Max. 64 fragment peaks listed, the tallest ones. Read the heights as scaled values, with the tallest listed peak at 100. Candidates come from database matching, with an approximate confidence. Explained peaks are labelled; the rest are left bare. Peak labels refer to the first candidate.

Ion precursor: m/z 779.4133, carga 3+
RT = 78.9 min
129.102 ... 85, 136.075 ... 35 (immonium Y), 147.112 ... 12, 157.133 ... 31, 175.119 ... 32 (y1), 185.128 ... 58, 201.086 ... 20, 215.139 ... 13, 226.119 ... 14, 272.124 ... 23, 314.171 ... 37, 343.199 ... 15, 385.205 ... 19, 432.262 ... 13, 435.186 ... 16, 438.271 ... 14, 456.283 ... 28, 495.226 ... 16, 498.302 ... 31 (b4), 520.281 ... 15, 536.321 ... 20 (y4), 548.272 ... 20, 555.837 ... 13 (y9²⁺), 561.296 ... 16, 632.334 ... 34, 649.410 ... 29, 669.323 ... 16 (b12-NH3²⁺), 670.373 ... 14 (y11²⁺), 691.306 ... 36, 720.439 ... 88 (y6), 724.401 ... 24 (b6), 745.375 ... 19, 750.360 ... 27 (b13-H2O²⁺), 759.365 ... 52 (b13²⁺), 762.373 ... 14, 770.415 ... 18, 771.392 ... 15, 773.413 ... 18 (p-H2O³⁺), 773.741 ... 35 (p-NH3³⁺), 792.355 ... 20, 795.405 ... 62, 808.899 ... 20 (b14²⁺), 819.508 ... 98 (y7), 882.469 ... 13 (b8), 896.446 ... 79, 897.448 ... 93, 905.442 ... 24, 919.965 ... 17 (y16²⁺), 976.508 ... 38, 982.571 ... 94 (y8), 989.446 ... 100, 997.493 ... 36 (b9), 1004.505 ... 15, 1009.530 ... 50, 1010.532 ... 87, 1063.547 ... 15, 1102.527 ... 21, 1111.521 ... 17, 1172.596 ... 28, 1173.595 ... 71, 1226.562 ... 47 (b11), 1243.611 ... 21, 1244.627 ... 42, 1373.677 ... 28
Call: ILRDPEASDNDKYVALTFLR, probability 0.99
Modifications: none; Monoisotopic mass: 2335.2172 Da; Precursor mass error: +0.4 ppm; Share of listed intensity explained: 34%; Cleavages seen: 10 of 19; Measured neutral mass: 2335.218 Da; Order not shown by the fragments: I1-D4, P5-E6, A7-S8, N10-D11, A15-L16, T17-L19
Probably mixed in: IAEAYLTYAEASVR, 2+, precursor 778.90. Ions: b2 185.128, b3 314.171, b4 385.205, b5 548.272, y5 561.296, y6 632.334, y8 896.446, y9 1009.530, y10 1172.596

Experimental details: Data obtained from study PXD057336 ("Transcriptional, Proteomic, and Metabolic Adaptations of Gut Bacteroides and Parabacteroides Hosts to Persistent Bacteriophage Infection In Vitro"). The study asks how gut Bacteroides and Parabacteroides hosts adapt to persistent phage infection (crAss-like and other phages), allowing phage and host to coexist. Four phage-host pairs were serially co-cultured with phage, or without phage as controls, for 5 days in FAB medium, with 4 biological replicates each. Cell pellets and culture supernatants were collected at mid-log phase on day 5 for proteomics. Digestion: trypsin. Fragmentation: HCD; instrument: Orbitrap Exploris 480.